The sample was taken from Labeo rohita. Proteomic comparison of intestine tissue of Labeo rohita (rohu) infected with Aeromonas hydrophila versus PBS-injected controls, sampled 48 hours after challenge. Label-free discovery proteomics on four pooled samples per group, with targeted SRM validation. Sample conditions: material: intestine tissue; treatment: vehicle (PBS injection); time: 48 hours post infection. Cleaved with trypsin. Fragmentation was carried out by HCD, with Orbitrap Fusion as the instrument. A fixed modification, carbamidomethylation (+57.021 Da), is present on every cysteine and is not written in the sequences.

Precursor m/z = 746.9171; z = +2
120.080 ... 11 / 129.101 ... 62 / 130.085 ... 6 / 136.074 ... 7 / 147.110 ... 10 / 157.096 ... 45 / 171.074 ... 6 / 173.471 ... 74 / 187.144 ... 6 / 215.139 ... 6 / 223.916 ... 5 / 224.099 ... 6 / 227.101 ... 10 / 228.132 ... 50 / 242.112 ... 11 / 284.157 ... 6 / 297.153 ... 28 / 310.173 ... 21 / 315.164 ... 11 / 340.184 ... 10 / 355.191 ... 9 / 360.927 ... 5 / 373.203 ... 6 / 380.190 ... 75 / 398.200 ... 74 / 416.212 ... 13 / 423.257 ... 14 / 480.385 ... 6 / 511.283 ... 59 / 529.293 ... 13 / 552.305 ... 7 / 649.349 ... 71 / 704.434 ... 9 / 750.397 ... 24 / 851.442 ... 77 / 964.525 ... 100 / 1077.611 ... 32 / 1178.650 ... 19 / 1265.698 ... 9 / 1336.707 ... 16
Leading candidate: [+43.0058]-IASTILTTPELYK
P(correct): 90%
Alternative assignments: -
Formula: C68H113N15O22
Theoretical neutral mass: 1491.8185 Da
Bonds covered: 11 of 12
Fragment ions:
| m/z | ion |
|---|---|
| 129.101 | a1+ |
| 130.085 | y1-NH3+ |
| 136.074 | imm. Y |
| 147.110 | y1+ |
| 157.096 | b1+ |
| 187.144 | int TI-CO |
| 215.139 | int TI |
| 227.101 | int PE |
| 228.132 | b2+ |
| 297.153 | b3-H2O+ |
| 310.173 | y2+ |
| 315.164 | b3+ |
| 340.184 | int PEL |
| 373.203 | int ASTI |
| 398.200 | b4-H2O+ |
| 416.212 | b4+ |
| 423.257 | y3+ |
| 511.283 | b5-H2O+ |
| 529.293 | b5+ |
| 649.349 | y5+ |
| 750.397 | y6+ |
| 851.442 | y7+ |
| 964.525 | y8+ |
| 1077.611 | y9+ |
| 1178.650 | y10+ |
| 1265.698 | y11+ |